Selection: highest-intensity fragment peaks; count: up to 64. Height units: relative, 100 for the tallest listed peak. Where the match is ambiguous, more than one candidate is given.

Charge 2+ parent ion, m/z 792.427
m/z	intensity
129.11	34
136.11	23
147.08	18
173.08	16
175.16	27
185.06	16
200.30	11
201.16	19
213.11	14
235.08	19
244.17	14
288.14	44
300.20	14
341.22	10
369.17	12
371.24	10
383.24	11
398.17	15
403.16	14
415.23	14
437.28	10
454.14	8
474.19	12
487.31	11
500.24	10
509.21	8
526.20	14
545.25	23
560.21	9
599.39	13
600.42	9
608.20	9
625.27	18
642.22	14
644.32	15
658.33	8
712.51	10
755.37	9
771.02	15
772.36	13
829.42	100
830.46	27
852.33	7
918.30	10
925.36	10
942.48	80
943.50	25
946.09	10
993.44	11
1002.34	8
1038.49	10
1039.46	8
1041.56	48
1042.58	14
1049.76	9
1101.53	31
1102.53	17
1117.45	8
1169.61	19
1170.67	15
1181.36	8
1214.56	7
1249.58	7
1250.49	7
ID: GADK(+43.01)QVIGQVAADLR - 90%
PTMs: carbamylation on K4
Elemental formula: C66H114N22O23
Matched intensity: 56%
Bond coverage: 13 of 14
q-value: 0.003
Precursor neutral mass: 1582.839 Da
Residues whose order the peaks leave open: G1-A2
Fragment assignments:
129.11	b2
175.16	y1
244.17	b3
288.14	y2
398.17	b4-NH3
403.16	y3
415.23	b4 or y8²⁺
474.19	y4
526.20	b5-NH3
545.25	y5
625.27	b6-NH3
642.22	b6
644.32	y6
755.37	b7
772.36	y7
829.42	y8
830.46	y8 M+1
942.48	y9
943.50	y9 M+1
1039.46	b10
1041.56	y10
1042.58	y10 M+1
1169.61	y11
1170.67	y11 M+1

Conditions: Digestion enzyme: trypsin. Acquisition: HCD on Orbitrap Fusion. The fragment scans are low resolution (about ±0.5 m/z).